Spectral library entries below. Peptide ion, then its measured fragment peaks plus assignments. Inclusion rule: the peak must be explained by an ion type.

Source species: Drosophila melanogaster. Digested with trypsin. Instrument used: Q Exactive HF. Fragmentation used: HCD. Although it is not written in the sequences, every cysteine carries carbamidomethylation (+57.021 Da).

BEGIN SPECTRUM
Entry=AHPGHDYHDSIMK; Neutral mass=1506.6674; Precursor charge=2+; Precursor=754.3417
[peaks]
[209.104,100] "b2",
[1299.577,46] "y11",
[650.289,41] "y11++",
[110.072,25] "immonium H",
[181.109,22] "a2",
[278.154,15] "y2",
[147.113,14] "y1",
[893.418,14] "y7",
[478.270,12] "y4",
[129.102,11] "y1-H2O",
[407.168,7] "internal-PGHD",
[730.353,6] "y6",
[1008.438,5] "y8",
[130.087,5] "y1-NH3",
[601.769,5] "y10++",
[641.288,5] "y11-H2O++",
[292.142,4] "internal-HPG",
[606.762,3] "b11-H2O++"
END SPECTRUM
Match probability: 99%

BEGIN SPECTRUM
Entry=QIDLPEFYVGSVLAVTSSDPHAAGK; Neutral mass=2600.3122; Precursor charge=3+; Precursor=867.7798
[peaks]
[580.320,100] "y6",
[970.462,60] "y10",
[1140.573,33] "y12",
[1069.535,32] "y11",
[214.155,31] "a2",
[869.414,29] "y9",
[357.178,28] "b3",
[1253.648,26] "y13",
[374.170,22] "internal-PEF",
[1496.763,21] "y16",
[339.165,20] "b3-H2O",
[227.102,19] "internal-PE",
[340.151,16] "b3-NH3",
[988.480,15] "b8-H2O",
[1006.482,14] "b8",
[636.299,13] "internal-PEFYV",
[225.124,11] "b2-NH3",
[537.238,8] "internal-PEFY",
[346.209,8] "y4",
[235.118,7] "internal-PH",
[275.171,7] "y3",
[453.235,7] "b4-NH3",
[242.149,7] "b2",
[1331.690,7] "b12-H2O isotope",
[201.123,7] "internal-VT",
[695.338,7] "y7",
[1231.597,7] "b11-H2O",
[843.424,6] "b7",
[1352.714,6] "y14",
[825.412,6] "b7-H2O",
[199.107,5] "internal-PE-CO",
[1088.548,5] "b9-NH3",
[452.251,4] "b4-H2O",
[1330.683,4] "b12-H2O",
[470.260,4] "b4",
[186.123,4] "y2-H2O",
[782.383,4] "y8",
[185.129,4] "internal-LA"
END SPECTRUM
Match probability: 99%

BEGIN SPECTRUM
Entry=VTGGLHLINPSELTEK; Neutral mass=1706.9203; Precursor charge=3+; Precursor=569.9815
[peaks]
[173.129,100] "a2",
[803.417,71] "y7",
[1030.548,68] "y9",
[917.457,59] "y8",
[804.939,59] "y15++",
[201.125,53] "b2",
[478.280,47] "internal-HLIN",
[129.102,47] "y1-H2O",
[147.113,44] "y1",
[1143.621,43] "y10",
[377.203,35] "y3",
[754.412,31] "y14++",
[490.288,28] "y4",
[365.193,28] "internal-GGLH",
[130.087,28] "y1-NH3",
[565.311,27] "b6",
[706.365,27] "y6",
[258.146,26] "b3",
[402.213,26] "y7++",
[640.848,14] "y11++",
[619.331,12] "y5",
[314.135,11] "internal-PSE",
[427.217,10] "internal-PSEL",
[240.136,9] "b3-H2O",
[276.157,9] "y2"
END SPECTRUM
Match probability: 99%

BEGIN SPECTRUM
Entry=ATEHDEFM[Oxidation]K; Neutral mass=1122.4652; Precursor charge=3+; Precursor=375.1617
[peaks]
[147.113,100] "y1",
[129.103,90] "y1-H2O",
[84.082,61] "immonium K-NH3",
[110.072,43] "immonium H",
[130.087,42] "y1-NH3",
[379.677,33] "y6-CH4SO++",
[173.092,33] "b2",
[411.677,32] "y6++",
[120.081,30] "immonium F",
[84.045,21] "immonium E-H2O",
[102.056,20] "immonium E",
[155.082,19] "b2-H2O",
[145.098,17] "a2",
[621.289,17] "y5-CH4SO",
[467.192,7] "y7-H2O++",
[294.148,6] "y2",
[685.292,6] "y5",
[526.724,6] "y8++",
[758.347,6] "y6-CH4SO",
[377.220,6] "y3-CH4SO",
[230.150,5] "y2-CH4SO"
END SPECTRUM
Match probability: 99%